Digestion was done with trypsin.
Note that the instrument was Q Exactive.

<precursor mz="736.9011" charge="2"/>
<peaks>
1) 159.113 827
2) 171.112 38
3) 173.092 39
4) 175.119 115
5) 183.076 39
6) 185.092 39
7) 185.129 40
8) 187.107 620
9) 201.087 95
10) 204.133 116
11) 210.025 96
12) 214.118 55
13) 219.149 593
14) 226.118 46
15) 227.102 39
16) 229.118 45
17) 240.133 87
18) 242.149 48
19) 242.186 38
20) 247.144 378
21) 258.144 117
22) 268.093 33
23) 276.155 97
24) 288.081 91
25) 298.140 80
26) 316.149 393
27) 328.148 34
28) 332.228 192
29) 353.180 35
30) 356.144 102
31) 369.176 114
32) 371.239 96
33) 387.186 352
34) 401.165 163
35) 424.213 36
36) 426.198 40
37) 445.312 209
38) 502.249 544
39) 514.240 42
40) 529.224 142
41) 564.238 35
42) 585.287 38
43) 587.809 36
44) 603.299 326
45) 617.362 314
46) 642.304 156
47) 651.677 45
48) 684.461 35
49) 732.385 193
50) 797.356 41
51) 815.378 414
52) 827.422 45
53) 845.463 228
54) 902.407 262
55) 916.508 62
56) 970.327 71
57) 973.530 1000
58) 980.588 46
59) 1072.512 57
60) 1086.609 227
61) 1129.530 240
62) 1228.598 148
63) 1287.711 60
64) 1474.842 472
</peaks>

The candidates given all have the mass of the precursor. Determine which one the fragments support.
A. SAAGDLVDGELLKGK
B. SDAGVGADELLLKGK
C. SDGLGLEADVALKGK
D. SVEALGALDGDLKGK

D, SVEALGALDGDLKGK.

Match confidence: almost certain, 99%
Fragment annotation: y10 at 973.530, a2 at 159.113, b2 at 187.107, b3 at 316.149, b4 at 387.186, y6 at 617.362, y8 at 845.463, y11 at 1086.609, y4 at 445.312, y7 at 732.385, y3 at 332.228, internal LDGD at 401.165, y2 at 204.133, b4-H2O at 369.176, internal EA at 201.087, internal DGD at 288.081, b3-H2O at 298.140, y9 at 916.508, internal ALG at 242.149, internal VE at 229.118, internal AL at 185.129, internal EA-CO at 173.092, internal EA-H2O at 183.076, internal LK at 242.186, internal LG at 171.112